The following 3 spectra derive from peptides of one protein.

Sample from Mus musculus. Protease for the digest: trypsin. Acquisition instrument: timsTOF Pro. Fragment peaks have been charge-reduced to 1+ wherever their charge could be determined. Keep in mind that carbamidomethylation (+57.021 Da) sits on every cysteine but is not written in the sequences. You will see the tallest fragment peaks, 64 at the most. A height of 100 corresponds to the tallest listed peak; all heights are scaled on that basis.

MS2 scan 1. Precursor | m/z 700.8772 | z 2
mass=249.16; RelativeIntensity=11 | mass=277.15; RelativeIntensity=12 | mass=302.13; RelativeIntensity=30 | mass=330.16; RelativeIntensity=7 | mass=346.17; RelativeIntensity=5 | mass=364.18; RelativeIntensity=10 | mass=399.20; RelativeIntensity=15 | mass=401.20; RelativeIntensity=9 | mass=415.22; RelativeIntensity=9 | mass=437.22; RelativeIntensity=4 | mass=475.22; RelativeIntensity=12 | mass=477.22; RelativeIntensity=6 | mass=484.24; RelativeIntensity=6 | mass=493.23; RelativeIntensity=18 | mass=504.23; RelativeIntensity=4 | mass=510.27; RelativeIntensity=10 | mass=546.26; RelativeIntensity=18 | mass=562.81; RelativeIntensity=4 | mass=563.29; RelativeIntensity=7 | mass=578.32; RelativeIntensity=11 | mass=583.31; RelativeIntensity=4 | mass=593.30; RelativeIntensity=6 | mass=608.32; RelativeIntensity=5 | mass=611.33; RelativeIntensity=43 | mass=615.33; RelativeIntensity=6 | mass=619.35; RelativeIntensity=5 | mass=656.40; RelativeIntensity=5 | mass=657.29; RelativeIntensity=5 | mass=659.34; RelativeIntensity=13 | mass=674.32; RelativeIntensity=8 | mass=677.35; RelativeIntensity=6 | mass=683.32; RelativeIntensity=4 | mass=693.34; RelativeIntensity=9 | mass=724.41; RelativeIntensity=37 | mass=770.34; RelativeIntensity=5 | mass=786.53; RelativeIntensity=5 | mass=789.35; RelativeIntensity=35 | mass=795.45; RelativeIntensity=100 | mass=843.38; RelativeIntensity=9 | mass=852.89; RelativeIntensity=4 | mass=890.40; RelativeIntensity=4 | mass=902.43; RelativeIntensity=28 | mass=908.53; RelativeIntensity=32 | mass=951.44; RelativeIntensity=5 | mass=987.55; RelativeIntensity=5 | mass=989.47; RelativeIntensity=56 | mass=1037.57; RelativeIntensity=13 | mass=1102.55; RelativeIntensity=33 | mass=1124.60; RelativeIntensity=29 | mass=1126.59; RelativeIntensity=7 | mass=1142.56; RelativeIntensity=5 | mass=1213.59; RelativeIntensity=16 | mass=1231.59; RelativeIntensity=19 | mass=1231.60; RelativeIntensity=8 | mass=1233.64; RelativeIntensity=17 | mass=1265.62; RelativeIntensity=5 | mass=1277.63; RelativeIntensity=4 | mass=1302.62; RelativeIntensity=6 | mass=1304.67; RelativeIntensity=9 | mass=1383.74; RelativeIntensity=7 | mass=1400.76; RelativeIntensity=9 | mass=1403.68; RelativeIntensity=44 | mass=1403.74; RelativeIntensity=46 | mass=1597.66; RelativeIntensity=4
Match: YISEIAITTRPH
Confidence in the match: very strong, 99%
Other possibilities: none in contention
Explained peaks: 510.27 [y4] | 611.33 [y5 +T] | 724.41 [y6 +I] | 795.45 [y7 +A] | 908.53 [y8 +I] | 1037.57 [y9 +E] | 1124.60 [y10 +S] | 562.81 [y10 2+] | 619.35 [y11 2+ +I] | 277.15 [b2 +YI] | 364.18 [b3 +S] | 493.23 [b4 +E] | 677.35 [b6 +IA] | 346.17 [b3-H2O] | 475.22 [b4-H2O] | 659.34 [b6-H2O] | 249.16 [a2] | 1400.76 [prec] | 401.20 [int(SEIA)]

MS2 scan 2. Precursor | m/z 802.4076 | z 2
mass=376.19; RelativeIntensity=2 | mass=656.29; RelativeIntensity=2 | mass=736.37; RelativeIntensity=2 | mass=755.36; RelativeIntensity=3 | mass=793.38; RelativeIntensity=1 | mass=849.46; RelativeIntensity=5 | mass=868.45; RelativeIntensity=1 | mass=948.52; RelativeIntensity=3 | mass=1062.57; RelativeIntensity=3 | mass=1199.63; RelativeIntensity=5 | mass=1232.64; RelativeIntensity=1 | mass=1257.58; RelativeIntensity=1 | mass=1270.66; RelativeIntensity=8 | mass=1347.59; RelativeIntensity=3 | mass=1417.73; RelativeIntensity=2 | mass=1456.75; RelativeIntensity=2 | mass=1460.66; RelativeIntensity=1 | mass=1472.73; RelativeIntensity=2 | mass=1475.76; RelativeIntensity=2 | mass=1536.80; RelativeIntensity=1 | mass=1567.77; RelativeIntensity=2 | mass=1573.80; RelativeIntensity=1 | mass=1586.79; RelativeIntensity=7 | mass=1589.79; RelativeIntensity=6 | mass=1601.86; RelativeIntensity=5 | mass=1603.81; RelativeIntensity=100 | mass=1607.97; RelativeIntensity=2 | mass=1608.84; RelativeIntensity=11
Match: WFAHNVLFNVSNR
Confidence in the match: very strong, 99%
Other possibilities: none in contention
Explained peaks: 376.19 [y3 +SNR] | 736.37 [y6 +FNV] | 849.46 [y7 +L] | 948.52 [y8 +V] | 1062.57 [y9 +N] | 1199.63 [y10 +H] | 1270.66 [y11 +A] | 1417.73 [y12 +F] | 656.29 [b5] | 755.36 [b6 +V] | 868.45 [b7 +L] | 1603.81 [prec]

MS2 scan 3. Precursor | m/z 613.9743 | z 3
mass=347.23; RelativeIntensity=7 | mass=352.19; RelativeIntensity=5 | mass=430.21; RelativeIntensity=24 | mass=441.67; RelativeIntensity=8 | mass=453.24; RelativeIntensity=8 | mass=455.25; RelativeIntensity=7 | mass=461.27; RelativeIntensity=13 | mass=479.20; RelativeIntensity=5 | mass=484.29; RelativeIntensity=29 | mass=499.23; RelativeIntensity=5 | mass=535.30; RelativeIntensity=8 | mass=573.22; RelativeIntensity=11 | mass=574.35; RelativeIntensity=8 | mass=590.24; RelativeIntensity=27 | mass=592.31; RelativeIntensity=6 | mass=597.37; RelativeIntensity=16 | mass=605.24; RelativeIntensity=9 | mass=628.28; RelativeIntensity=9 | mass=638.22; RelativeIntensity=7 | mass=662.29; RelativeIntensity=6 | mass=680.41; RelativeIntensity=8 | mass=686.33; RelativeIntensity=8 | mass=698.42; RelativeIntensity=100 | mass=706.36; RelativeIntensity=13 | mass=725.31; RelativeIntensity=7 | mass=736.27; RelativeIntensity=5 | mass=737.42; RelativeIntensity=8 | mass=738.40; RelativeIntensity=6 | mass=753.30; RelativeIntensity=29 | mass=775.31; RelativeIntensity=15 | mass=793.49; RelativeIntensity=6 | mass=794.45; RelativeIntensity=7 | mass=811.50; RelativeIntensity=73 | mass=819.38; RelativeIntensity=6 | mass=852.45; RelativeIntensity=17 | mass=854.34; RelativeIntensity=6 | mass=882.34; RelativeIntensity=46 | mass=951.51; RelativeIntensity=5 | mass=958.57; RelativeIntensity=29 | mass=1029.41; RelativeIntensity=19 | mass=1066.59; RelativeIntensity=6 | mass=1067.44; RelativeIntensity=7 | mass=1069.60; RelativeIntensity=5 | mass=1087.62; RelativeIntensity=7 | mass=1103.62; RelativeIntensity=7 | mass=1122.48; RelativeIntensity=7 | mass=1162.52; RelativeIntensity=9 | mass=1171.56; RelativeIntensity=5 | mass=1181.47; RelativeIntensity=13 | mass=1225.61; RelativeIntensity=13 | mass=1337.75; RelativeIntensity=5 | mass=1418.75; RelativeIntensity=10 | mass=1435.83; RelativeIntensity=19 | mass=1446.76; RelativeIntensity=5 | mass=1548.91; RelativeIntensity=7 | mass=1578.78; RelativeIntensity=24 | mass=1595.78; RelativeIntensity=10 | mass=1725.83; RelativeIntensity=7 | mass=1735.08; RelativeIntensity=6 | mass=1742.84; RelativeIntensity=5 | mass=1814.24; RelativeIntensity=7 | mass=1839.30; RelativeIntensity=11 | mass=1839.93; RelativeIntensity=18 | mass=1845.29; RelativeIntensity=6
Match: PFGQCYEFLTLHTVK
Confidence in the match: very strong, 99%
Other possibilities: none in contention
Explained peaks: 347.23 [y3 +TVK] | 484.29 [y4 +H] | 597.37 [y5 +L] | 698.42 [y6 +T] | 811.50 [y7 +L] | 958.57 [y8 +F] | 1087.62 [y9 +E] | 1595.78 [y13] | 1742.84 [y14 +F] | 430.21 [b4] | 590.24 [b5 +C] | 753.30 [b6 +Y] | 882.34 [b7 +E] | 1029.41 [b8 +F] | 680.41 [y6-H2O] | 793.49 [y7-H2O] | 1069.60 [y9-H2O] | 535.30 [y9-H2O 2+] | 1725.83 [y14-NH3] | 736.27 [b6-NH3] | 725.31 [a6] | 854.34 [a7] | 352.19 [int(TLH)] | 453.24 [int(TLHT)]

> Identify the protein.
Ubiquitin carboxyl-terminal hydrolase 9X (Usp9x, P70398).